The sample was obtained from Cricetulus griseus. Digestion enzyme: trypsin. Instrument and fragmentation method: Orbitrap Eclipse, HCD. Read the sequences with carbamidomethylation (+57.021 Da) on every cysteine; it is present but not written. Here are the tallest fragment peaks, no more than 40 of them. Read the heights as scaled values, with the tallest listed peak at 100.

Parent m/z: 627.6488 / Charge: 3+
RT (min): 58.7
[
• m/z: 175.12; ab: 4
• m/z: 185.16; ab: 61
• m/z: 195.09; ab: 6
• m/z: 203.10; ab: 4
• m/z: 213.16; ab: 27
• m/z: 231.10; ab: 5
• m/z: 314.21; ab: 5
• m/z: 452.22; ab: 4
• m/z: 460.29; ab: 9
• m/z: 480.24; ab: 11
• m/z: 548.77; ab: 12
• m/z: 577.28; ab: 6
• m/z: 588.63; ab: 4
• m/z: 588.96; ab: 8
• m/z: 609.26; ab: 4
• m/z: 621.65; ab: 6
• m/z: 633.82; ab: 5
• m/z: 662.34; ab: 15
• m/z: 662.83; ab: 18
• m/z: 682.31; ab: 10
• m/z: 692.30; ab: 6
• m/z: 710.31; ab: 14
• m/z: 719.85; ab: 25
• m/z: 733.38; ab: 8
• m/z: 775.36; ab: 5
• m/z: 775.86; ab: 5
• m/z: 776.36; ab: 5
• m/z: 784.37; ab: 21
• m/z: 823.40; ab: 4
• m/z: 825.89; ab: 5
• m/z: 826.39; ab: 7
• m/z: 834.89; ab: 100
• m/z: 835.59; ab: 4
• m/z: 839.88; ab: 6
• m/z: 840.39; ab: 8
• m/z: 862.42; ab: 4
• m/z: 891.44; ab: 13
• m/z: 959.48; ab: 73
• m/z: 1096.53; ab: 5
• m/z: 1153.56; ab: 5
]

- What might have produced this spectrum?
  VLTEDGLGHPETGDAITR (prob. 99%)

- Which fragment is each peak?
  175.12: y1 | 460.29: y4 | 733.38: y7 | 862.42: y8 | 959.48: y9 | 480.24: y9^2 | 1096.53: y10 | 548.77: y10^2 | 1153.56: y11 | 577.28: y11^2 | 633.82: y12^2 | 662.34: y13^2 | 719.85: y14^2 | 784.37: y15^2 | 834.89: y16^2 | 891.44: y17^2 | 213.16: b2 | 314.21: b3 | 775.36: y15-H2O^2 | 775.86: y15-NH3^2 | 825.89: y16-H2O^2 | 826.39: y16-NH3^2 | 185.16: a2 | 621.65: precursor-H2O^3 | 195.09: int GH | 203.10: int TE-CO | 231.10: int TE | 662.83: y13^2+i | 776.36: y15-NH3^2+i